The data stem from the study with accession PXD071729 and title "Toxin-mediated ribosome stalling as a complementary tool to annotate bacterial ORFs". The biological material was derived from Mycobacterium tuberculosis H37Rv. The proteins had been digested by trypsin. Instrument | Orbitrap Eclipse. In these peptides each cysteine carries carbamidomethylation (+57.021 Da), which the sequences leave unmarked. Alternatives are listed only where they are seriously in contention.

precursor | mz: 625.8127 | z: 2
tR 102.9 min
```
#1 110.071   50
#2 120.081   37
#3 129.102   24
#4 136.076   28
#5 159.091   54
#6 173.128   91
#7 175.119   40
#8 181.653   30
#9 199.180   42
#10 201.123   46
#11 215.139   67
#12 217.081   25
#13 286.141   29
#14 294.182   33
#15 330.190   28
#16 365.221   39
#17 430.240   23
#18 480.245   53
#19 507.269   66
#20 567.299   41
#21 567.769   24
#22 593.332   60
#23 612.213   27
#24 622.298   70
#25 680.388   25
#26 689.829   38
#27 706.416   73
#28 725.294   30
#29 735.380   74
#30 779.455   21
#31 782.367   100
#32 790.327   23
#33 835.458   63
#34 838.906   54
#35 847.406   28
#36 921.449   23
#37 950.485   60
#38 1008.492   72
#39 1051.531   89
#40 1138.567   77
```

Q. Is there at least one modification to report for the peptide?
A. No modifications to list.

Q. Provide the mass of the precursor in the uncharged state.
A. 1249.611 Da, calculated as (m/z − 1.00728) × 2.

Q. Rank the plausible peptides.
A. ELSWLDFNAR
ID confidence: very high, 99%

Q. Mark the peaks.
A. immonium F (120.081) | immonium W (159.091) | y1 (175.119) | a2 (215.139) | y4 (507.269) | y5 (622.298) | y6 (735.380) | y7 (921.449) | y8 (1008.492)
Probably mixed in: LSTDELLDAFK, 2+, precursor 626.33. Ions: b2 (201.123) | y2 (294.182) | y3 (365.221) | y4 (480.245) | y5 (593.332) | y6 (706.416) | y7 (835.458) | y8 (950.485) | y9 (1051.531) | y10 (1138.567)